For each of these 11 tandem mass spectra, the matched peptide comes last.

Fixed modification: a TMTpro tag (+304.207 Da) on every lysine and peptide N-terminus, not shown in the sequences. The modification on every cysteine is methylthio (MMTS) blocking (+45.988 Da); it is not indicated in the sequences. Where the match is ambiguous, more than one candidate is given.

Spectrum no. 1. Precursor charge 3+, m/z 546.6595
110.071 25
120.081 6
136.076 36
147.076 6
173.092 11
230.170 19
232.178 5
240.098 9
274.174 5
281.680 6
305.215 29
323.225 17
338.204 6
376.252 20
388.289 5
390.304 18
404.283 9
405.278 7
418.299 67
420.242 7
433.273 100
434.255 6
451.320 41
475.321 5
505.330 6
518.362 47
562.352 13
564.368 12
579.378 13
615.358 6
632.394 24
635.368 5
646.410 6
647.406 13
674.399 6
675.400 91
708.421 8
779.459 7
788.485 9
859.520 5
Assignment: LEQIAAEQK, probability 0.99
Modified residues: only the fixed ones | Calculated mass: 1636.9645 Da | Source protein: RNA-binding protein Raly (RALY, Q9UKM9) | Location: 208-216 | Taxon: Homo sapiens | Neutral mass: 1636.957 Da
Fragment annotation:
675.400 b3
418.299 b1
451.320 y1
305.215 whole tag
390.304 a1
579.378 y2
647.406 a3
562.352 y2-17
788.485 b4
708.421 y3
779.459 y4
281.680 y2-17^2+
859.520 b5

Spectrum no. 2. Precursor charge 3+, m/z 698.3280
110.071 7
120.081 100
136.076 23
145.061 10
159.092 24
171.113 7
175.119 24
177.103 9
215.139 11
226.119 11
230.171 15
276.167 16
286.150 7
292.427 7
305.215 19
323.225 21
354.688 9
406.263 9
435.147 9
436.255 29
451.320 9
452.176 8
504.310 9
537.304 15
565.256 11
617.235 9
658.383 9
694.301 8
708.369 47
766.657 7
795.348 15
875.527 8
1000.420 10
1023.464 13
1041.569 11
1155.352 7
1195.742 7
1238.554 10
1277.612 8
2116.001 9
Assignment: MTNGFSGADLTEICQR, probability 0.99
Modified residues: only the fixed ones | Calculated mass: 2091.9712 Da | Source protein: Transitional endoplasmic reticulum ATPase (VCP, P55072) | Location: 678-693 | Taxon: Homo sapiens | Neutral mass: 2091.962 Da
Fragment annotation:
120.081 imm F
708.369 b4
436.255 b1
175.119 y1
305.215 whole tag
795.348 y6
537.304 b2
1023.464 y8
215.139 LT internal
565.256 y4
1238.554 y11
145.061 SG internal
435.147 y3-17
694.301 y5
452.176 y3
286.150 y2-17

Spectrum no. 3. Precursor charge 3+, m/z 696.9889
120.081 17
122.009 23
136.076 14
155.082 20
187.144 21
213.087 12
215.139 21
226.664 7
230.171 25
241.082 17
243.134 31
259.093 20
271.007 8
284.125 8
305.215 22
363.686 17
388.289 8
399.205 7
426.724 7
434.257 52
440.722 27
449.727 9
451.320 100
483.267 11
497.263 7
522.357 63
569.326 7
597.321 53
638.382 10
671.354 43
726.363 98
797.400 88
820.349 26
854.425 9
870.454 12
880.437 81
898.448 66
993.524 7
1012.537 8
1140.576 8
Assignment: EYEATLEECCAK, probability 0.99
Modified residues: only the fixed ones | Calculated mass: 2087.9533 Da | Source protein: Albumin (ALB, P02769) | Location: 375-386 | Taxon: Bos taurus | Neutral mass: 2087.945 Da
Fragment annotation:
451.320 y1
726.363 b3
797.400 b4
880.437 b5-18
898.448 b5
522.357 y2
597.321 b2
434.257 b1
671.354 y3
243.134 LE internal
820.349 y4
305.215 whole tag
215.139 TL internal
187.144 TL-28 internal
259.093 EE internal
241.082 EE-18 internal
136.076 imm Y
870.454 a5
1140.576 b7
993.524 b6-18
569.326 a2

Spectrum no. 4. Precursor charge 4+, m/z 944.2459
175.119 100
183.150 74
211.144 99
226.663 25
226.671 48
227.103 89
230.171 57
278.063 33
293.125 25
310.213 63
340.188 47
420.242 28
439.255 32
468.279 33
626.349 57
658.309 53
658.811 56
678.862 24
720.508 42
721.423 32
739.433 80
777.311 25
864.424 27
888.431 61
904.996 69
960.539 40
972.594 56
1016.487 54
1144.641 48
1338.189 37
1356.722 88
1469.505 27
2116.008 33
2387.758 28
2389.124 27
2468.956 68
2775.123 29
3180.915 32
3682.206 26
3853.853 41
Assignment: YASICQQNGIVPIVEPEILPDGDHDLKR, probability 0.90
Modified residues: only the fixed ones | Calculated mass: 3772.9777 Da | Neutral mass: 3772.954 Da
Fragment annotation:
175.119 y1
1356.722 y9
739.433 b4
904.996 y13^2+
310.213 IVP internal
888.431 b5
626.349 b3
972.594 y5
1016.487 b6
1144.641 y7
340.188 PEI internal
720.508 y3
468.279 b1
721.423 b4-18
439.255 PIVE internal
678.862 y9^2+

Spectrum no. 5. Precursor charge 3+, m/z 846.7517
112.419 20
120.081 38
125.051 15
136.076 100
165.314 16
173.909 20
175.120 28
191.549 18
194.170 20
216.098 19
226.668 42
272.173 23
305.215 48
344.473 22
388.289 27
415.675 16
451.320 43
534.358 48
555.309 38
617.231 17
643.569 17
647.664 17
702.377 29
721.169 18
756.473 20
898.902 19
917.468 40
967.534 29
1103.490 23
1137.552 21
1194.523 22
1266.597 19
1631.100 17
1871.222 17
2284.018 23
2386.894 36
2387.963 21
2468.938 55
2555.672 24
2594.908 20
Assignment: SYFSQYGEVVDCVIM[Oxidation]K, probability 0.90
Modified residues: oxidation on M15 | Calculated mass: 2537.2501 Da | Source protein: DAZ-associated protein 1 (DAZAP1, Q96EP5) | Location: 28-43 | Taxon: Homo sapiens | Neutral mass: 2537.233 Da
Fragment annotation:
136.076 imm Y
534.358 y2-64
305.215 whole tag
451.320 y1
917.468 b5
555.309 b2
120.081 imm F
702.377 b3
1137.552 b7
1266.597 b8

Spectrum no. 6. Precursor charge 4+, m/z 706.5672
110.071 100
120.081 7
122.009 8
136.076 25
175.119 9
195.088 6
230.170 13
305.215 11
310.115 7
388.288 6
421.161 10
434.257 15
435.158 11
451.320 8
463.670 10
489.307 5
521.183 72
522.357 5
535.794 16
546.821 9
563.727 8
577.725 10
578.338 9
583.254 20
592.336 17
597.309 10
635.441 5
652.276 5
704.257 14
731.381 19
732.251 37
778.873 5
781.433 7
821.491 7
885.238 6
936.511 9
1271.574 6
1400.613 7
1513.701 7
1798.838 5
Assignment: ECCHGDLLECADDRADLAK, probability 0.99
Modified residues: only the fixed ones | Calculated mass: 2822.2485 Da | Neutral mass: 2822.240 Da
Fragment annotation:
110.071 imm H
521.183 b6^2+
732.251 b3
583.254 b2
434.257 b1
704.257 a3
435.158 b4^2+
305.215 whole tag
577.725 b7^2+
463.670 b5^2+
546.821 y7^2+
451.320 y1
310.115 HGD internal
195.088 HG internal
635.441 y3
522.357 y2
489.307 y6^2+
778.873 y11^2+

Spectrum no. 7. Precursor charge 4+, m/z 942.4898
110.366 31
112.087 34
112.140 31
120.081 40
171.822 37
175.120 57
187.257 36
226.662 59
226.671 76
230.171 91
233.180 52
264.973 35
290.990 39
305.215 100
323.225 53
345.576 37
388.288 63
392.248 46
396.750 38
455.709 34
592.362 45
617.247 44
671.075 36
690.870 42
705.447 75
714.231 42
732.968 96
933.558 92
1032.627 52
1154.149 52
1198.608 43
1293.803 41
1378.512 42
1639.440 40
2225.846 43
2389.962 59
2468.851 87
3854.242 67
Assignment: SSILLDVKPWDDETDM[Oxidation]AKLEECVR, probability 0.90
Modified residues: oxidation on M16 | Calculated mass: 3765.9449 Da | Source protein: Elongation factor 1-beta (EEF1B2, P24534) | Location: 140-163 | Taxon: Homo sapiens | Neutral mass: 3765.930 Da
Fragment annotation:
305.215 whole tag
732.968 b8^2+
933.558 b6
705.447 b4
175.120 y1
1032.627 b7
392.248 b1
592.362 b3
112.087 imm R-17

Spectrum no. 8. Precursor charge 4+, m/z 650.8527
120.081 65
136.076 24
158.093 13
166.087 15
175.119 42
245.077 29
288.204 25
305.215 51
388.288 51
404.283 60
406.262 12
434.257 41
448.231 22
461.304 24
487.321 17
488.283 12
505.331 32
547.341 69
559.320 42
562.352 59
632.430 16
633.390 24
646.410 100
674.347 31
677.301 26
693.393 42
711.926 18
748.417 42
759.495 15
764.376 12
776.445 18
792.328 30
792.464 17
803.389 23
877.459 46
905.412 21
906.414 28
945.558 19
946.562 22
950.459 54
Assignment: VTQDELKEVFEDAAEIR, probability 0.99
Modified residues: only the fixed ones | Calculated mass: 2599.3990 Da | Source protein: Nucleolin (NCL, P19338) | Location: 404-420 | Taxon: Homo sapiens | Neutral mass: 2599.382 Da
Fragment annotation:
120.081 imm F
404.283 b1
562.352 KE internal
950.459 y8
305.215 whole tag
877.459 b5
559.320 y5
175.119 y1
748.417 b4
505.331 b2
674.347 y6
245.077 DE internal
288.204 y2
633.390 b3
803.389 y7
711.926 b7^2+
776.445 b8^2+
487.321 b2-18
158.093 y1-17
488.283 y4

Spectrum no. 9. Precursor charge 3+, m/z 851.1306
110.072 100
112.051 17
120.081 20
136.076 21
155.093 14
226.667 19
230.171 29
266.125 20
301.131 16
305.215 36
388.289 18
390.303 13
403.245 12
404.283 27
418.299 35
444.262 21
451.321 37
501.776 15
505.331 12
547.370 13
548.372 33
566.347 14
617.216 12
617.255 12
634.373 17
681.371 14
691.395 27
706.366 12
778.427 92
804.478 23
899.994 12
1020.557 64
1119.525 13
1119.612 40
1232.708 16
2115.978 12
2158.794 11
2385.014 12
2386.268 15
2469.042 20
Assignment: VTEGLTDVILYHQPDDK, probability 0.99
Modified residues: only the fixed ones | Calculated mass: 2550.3827 Da | Source protein: Heterogeneous nuclear ribonucleoprotein Q (SYNCRIP, O60506) | Location: 266-282 | Taxon: Homo sapiens | Neutral mass: 2550.370 Da
Fragment annotation:
110.072 imm H
778.427 y4
1020.557 b7
451.321 y1
305.215 whole tag
404.283 b1
691.395 b4
804.478 b5
136.076 imm Y
266.125 HQ internal
634.373 b3
301.131 YH internal
1232.708 b9
566.347 y2
681.371 y3
505.331 b2

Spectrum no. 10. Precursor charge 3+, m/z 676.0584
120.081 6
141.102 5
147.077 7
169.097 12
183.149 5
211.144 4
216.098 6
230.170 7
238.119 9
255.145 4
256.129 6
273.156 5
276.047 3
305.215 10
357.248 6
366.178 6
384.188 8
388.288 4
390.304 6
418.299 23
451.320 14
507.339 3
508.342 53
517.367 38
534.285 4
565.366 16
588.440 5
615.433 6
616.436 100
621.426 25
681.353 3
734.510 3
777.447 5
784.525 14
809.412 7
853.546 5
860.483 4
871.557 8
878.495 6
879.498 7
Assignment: LVVPASQCGSLIGK, probability 0.99
Modified residues: only the fixed ones | Calculated mass: 2025.1612 Da | Neutral mass: 2025.153 Da
Fragment annotation:
616.436 b3
508.342 y2
517.367 b2
621.426 y3
418.299 b1
784.525 b5
451.320 y1
169.097 PA internal
305.215 whole tag
238.119 PAS-18 internal
871.557 b6
384.188 PASQ internal
216.098 SQ internal
390.304 a1
256.129 PAS internal
141.102 PA-28 internal
588.440 a3
853.546 b6-18
734.510 y4

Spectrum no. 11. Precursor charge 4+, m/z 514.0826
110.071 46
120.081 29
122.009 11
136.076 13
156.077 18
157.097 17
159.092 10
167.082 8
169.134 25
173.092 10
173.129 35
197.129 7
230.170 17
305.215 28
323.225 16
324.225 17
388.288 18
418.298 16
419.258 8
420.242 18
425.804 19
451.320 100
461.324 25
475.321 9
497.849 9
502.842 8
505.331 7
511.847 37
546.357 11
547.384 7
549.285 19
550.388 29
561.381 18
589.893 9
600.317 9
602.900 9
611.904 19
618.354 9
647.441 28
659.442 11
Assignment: LKATVTPSPVK, probability 0.99
Modified residues: only the fixed ones | Calculated mass: 2052.3128 Da | Source protein: Nuclear ubiquitous casein and cyclin-dependent kinase substrate 1 (NUCKS1, Q9H1E3) | Location: 174-184 | Taxon: Homo sapiens | Neutral mass: 2052.301 Da
Fragment annotation:
451.320 y1
511.847 b4^2+
550.388 y2
647.441 y3
305.215 whole tag
169.134 PV-28 internal
461.324 b3^2+
611.904 b6^2+
425.804 b2^2+
561.381 b5^2+
324.225 y3^2+
418.298 b1
173.092 AT internal
602.900 b6-18^2+
502.842 b4-18^2+
197.129 PV internal

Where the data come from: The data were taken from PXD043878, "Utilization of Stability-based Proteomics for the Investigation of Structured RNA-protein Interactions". The sample was taken from Homo sapiens. The enzyme used for digestion was trypsin. Spectra were acquired by HCD fragmentation; the instrument was Orbitrap Exploris 480.